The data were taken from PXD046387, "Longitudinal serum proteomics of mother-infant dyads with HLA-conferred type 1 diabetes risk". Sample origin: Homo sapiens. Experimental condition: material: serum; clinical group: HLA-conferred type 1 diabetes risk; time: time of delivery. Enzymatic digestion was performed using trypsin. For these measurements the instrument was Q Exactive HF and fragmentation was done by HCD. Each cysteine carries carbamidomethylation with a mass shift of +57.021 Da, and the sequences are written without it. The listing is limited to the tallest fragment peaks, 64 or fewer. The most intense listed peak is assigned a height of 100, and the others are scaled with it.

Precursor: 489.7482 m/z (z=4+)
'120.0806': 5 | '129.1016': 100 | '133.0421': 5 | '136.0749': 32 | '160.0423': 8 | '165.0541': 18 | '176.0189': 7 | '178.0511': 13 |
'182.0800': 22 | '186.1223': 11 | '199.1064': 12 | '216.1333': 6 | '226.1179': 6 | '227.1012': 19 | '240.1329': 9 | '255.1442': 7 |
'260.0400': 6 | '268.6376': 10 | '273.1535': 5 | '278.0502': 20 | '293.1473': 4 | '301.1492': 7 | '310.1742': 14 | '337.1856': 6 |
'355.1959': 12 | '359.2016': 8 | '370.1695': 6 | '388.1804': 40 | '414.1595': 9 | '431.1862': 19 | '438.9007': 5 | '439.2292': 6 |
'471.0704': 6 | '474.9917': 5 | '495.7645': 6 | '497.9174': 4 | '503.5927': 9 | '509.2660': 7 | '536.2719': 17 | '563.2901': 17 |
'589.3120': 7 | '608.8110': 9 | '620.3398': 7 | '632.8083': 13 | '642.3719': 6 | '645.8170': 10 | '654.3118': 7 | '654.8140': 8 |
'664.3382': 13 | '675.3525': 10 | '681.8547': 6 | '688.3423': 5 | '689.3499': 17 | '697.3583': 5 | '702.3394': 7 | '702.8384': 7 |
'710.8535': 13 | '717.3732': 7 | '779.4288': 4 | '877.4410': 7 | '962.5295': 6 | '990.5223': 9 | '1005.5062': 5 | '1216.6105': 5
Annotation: 182.0800 y1, 310.1742 y2, 536.2719 y4, 268.6376 y4(2+), 438.9007 y11(3+), 509.2660 y13(3+), 431.1862 b4, 654.3118 b12(2+), 710.8535 b13(2+), 293.1473 y2-NH3, 689.3499 y6-NH3, 414.1595 b4-NH3, 702.3394 b13-NH3(2+), 226.1179 internal PAG, 301.1492 internal GKD, 337.1856 internal PEK-H2O, 355.1959 internal PEK, 120.0806 imm F, 136.0749 imm Y, 654.8140 b12(2+) 13C, 702.8384 b13-NH3(2+) 13C
Proposed peptide: (carb)-SGKDPNHFRPAGLPEKY
Estimated confidence: speculative, 25%
Alternative assignments: something else (fair, 75%)